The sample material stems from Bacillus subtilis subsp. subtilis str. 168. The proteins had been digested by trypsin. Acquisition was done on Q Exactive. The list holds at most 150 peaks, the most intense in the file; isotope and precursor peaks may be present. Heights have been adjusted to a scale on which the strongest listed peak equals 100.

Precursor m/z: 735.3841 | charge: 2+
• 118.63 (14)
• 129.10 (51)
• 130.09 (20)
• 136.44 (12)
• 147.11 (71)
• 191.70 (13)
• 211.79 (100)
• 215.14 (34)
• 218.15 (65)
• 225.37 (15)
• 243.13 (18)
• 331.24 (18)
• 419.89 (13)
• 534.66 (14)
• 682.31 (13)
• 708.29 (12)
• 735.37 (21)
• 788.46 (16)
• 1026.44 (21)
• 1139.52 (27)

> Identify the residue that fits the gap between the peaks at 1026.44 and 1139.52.
Here the gap is 113.08, a match for leucine or isoleucine (L/I) with its residue mass of 113.08.

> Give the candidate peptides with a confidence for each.
IESSQHSQEILAK
Posterior probability: 99%
Next best: n/a

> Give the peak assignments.
y1 = 147.11; y2 = 218.15; y1-H2O = 129.10; a2 = 215.14; b10 = 1139.52; b9 = 1026.44; y1-NH3 = 130.09; y3 = 331.24; b2 = 243.13; y7 = 788.46; b6 = 682.31

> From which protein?
DNA polymerase III subunit alpha (dnaE, O34623), residues 1046 to 1058.

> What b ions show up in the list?
b2, b6, b9 and b10.